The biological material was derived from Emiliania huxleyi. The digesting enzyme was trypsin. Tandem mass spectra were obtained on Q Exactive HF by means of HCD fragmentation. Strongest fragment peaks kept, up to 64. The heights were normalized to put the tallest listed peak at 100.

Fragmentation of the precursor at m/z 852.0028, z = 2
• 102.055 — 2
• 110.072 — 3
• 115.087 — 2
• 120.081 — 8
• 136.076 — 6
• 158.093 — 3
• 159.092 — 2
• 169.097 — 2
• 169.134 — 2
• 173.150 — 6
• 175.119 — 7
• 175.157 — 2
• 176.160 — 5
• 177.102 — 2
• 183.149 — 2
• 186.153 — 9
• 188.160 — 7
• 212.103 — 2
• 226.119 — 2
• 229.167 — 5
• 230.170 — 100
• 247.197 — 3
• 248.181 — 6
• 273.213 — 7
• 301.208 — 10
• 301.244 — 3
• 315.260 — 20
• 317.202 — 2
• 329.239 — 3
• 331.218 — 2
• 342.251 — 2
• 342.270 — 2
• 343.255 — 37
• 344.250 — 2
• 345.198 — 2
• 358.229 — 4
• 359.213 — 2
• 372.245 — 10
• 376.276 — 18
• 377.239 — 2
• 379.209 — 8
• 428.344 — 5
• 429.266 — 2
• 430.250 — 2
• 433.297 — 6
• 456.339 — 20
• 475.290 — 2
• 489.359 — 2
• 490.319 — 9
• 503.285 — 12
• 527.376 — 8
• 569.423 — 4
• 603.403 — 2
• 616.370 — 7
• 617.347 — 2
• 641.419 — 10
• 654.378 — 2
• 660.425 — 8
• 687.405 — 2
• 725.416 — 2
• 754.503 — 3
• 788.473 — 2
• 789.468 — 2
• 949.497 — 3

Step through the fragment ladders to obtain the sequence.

Precursor (2+) at m/z 852.0028: neutral mass 1701.991 Da.

y series, read from the C-terminus, starting from water plus a proton (19.018):
y1 376.276: +357.258 = K(+229.16)
y2 433.297: +57.021 = G
y3 490.319: +57.022 = G
y4 603.403: +113.084 = L/I
y5 660.425: +57.022 = G
y6 789.468: +129.043 = E
y7 949.497: +160.029 = C(+57.02)
End of the y ladder to MH+: 753.50 = unidentified residues

b series from the N-terminal end, starting value H+ (1.007):
b1 343.255: +342.248 = L/I with the terminal +229.16
b2 456.339: +113.084 = L/I
b3 527.376: +71.037 = A
b4 641.419: +114.043 = N
b5 754.503: +113.084 = L/I

The matching sequence is [+229.1629]-LIANLC[+57.0215]EGLGGK[+229.1629], which has a calculated mass of 1701.985 Da. Telling L from I takes more than these masses.

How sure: firm, 99%
Peak assignments: imm(E) at 102.055, cleaved tag at 230.170, a(1) at 315.260, b(1) at 343.255, y(1) at 376.276, a(2) at 428.344, y(2) at 433.297, b(2) at 456.339, y(3) at 490.319, b(3) at 527.376, y(4) at 603.403, b(4) at 641.419, y(5) at 660.425, b(5) at 754.503, y(6) at 789.468, y(7) at 949.497